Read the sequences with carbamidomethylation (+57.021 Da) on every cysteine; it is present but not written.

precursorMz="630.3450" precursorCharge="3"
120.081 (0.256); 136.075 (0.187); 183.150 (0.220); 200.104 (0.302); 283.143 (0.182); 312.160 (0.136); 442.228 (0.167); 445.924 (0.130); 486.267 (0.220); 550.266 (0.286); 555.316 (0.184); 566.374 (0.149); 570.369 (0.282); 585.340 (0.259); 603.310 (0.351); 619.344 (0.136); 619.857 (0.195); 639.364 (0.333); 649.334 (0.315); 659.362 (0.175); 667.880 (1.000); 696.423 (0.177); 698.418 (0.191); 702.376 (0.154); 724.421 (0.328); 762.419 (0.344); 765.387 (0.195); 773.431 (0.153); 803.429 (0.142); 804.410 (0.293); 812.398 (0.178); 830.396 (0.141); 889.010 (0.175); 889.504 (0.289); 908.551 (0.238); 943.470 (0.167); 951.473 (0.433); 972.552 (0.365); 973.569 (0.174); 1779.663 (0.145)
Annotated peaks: y5 (550.266), y6 (649.334), y7 (762.419), y9 (972.552), b2 (200.104), b4 (442.228), b5 (555.316), b6 (702.376), y5-CH4SO (486.267), y6-CH4SO (585.340), y7-CH4SO (698.418), y9-CH4SO (908.551), F immonium (120.081)
Proposed peptides:
* AQLELFSQPLLVANAM[Oxidation]K 99%
PTMs: oxidation on M16 | Calculated mass: 1888.0128 Da | Precursor mass error: +0.2 ppm | Explained intensity: 34% | Bonds covered: 8 of 16 | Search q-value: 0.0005 | Species: Rattus norvegicus | Neutral mass: 1888.013 Da | Order not fixed by the main ion series: A1-Q2, L3-E4, S7-Q8, P9-L10, A13-K17

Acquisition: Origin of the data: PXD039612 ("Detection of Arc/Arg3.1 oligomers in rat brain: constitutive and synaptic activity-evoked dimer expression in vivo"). The biological source of the sample is Rattus norvegicus. Digestion protease: trypsin. MS/MS on Orbitrap Exploris 480, fragmentation by HCD.